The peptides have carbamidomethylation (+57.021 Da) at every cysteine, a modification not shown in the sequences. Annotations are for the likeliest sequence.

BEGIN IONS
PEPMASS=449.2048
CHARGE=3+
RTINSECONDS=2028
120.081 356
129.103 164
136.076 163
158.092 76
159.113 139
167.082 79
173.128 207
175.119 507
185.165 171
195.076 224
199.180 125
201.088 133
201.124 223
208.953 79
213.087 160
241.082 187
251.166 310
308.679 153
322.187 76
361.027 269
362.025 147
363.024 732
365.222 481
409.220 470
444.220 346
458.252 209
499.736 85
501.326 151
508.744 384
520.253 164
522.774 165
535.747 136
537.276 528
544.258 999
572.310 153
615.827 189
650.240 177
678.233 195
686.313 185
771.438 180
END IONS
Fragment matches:
544.258,y9^2
537.276,y4
175.119,y1
409.220,y3
508.744,y8^2
120.081,imm F
678.233,b6-H2O
241.082,b2-H2O
520.253,y4-NH3
535.747,y9-NH3^2
201.088,internal EA
499.736,y8-H2O^2
158.092,y1-NH3
322.187,y2
Proposed sequence: EEAENTLQSFR, carrying a sodium ion in place of a proton (+21.982 Da) at an undetermined site, 0.90
Protein match: Vimentin (VIM, P08670); Position in protein: 197-207; Organism: Homo sapiens

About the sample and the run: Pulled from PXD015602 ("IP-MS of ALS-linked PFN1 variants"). The sample under study is from Homo sapiens. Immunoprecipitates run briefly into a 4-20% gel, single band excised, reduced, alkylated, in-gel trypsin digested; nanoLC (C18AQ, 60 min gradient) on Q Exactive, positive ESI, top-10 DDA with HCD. The enzyme used for digestion was trypsin. Spectra were acquired by HCD fragmentation; the instrument was Q Exactive.